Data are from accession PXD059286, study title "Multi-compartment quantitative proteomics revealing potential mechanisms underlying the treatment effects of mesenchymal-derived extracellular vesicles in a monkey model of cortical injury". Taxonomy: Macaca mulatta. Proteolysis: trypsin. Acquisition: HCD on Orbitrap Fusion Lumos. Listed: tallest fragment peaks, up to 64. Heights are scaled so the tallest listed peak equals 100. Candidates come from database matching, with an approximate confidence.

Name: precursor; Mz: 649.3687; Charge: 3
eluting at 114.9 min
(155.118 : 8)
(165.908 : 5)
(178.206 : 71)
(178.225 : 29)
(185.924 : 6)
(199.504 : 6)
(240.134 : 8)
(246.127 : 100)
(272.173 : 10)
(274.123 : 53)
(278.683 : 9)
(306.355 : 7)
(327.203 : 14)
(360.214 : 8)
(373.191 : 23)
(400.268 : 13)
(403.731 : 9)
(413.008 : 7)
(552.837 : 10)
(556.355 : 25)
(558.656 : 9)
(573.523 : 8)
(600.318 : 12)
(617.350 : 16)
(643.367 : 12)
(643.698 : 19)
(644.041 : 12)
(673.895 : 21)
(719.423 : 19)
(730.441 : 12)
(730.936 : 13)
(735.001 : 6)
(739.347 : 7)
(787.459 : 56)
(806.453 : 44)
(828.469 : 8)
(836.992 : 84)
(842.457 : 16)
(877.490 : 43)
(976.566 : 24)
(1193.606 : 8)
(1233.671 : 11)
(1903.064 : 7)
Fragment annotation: [(272.173, "y2"), (400.268, "y3"), (556.355, "y5"), (278.683, "y5^2+"), (719.423, "y6"), (360.214, "y6^2+"), (806.453, "y7"), (403.731, "y7^2+"), (877.490, "y8"), (976.566, "y9"), (552.837, "y10^2+"), (617.350, "y11^2+"), (673.895, "y12^2+"), (730.441, "y13^2+"), (787.459, "y14^2+"), (836.992, "y15^2+"), (274.123, "b2"), (373.191, "b3"), (600.318, "b5"), (246.127, "a2"), (643.367, "precursor-H2O^3+"), (643.698, "precursor-NH3^3+"), (327.203, "LVN internal"), (730.936, "y13^2+ isotope")]
Peptide candidates:
* C[Carbamidomethyl]LVNLIEKVASYGVKPR: 0.99
Calculated monoisotopic mass: 1945.0819 Da; Error: +1.2 ppm; Explained intensity: 73%; Bonds covered: 13 of 16; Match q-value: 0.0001; Order not shown by the fragments: C1-L2, G13-V14, P16-R17